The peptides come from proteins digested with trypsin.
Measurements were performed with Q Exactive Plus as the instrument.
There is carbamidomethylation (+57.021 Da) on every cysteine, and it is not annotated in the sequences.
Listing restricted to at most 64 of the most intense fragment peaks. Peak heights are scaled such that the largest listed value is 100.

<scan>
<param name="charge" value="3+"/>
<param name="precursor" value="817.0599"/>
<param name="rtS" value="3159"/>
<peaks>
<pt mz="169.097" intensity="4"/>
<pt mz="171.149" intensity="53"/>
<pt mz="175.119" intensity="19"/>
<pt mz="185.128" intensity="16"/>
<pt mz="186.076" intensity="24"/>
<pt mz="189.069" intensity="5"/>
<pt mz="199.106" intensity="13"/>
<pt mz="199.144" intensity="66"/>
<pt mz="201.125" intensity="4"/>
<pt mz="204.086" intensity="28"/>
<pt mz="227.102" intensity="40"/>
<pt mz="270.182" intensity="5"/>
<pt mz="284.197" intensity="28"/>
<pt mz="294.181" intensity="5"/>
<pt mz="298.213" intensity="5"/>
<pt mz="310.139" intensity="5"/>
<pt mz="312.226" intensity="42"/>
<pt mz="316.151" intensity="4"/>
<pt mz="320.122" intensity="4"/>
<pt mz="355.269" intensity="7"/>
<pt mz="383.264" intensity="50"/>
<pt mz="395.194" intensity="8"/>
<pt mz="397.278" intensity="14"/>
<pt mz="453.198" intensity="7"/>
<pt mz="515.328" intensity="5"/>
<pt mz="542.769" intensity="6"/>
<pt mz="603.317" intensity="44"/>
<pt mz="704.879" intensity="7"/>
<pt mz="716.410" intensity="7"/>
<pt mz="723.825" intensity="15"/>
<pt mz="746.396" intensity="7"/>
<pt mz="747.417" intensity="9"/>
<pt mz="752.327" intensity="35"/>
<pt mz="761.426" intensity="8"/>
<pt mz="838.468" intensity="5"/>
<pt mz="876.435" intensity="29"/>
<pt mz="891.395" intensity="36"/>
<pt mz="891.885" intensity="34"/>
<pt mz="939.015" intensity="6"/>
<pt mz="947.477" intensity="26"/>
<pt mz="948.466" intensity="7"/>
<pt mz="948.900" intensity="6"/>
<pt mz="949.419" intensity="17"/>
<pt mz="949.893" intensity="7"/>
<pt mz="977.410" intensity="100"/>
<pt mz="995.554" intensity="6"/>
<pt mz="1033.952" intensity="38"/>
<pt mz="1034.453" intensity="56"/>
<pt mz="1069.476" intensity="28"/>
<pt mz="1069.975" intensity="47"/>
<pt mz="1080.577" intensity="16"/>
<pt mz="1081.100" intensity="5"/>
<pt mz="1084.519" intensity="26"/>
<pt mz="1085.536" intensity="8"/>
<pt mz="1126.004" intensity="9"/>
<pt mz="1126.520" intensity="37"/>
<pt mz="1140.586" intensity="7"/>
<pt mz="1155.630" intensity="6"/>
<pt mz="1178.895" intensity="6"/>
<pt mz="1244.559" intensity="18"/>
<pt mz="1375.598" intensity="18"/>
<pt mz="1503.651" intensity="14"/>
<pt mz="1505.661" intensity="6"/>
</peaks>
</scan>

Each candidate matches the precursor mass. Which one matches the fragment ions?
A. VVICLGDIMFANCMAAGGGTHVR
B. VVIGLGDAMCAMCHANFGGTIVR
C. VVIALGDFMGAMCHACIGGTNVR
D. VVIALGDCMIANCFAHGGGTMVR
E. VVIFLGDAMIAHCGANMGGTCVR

Answer: C, VVIALGDFMGAMCHACIGGTNVR.

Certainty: 99%
Peaks accounted for: 171.149 a2+, 175.119 y1+, 185.128 internal-IA, 189.069 internal-MG, 199.144 b2+, 284.197 internal-VIA, 298.213 internal-IAL, 312.226 b3+, 320.122 internal-GDF, 355.269 a4+, 383.264 b4+, 397.278 internal-VIAL, 542.769 y10++, 603.317 y6+, 716.410 y7+, 723.825 y13++, 752.327 y14++, 876.435 y8+, 891.395 y16++, 947.477 y9+, 948.900 y17++, 977.410 y18++, 1033.952 y19++, 1034.453 y19++ iso1, 1069.476 y20++, 1069.975 y20++ iso1, 1084.519 y10+, 1126.004 y21++, 1244.559 y11+, 1375.598 y12+, 1503.651 y14+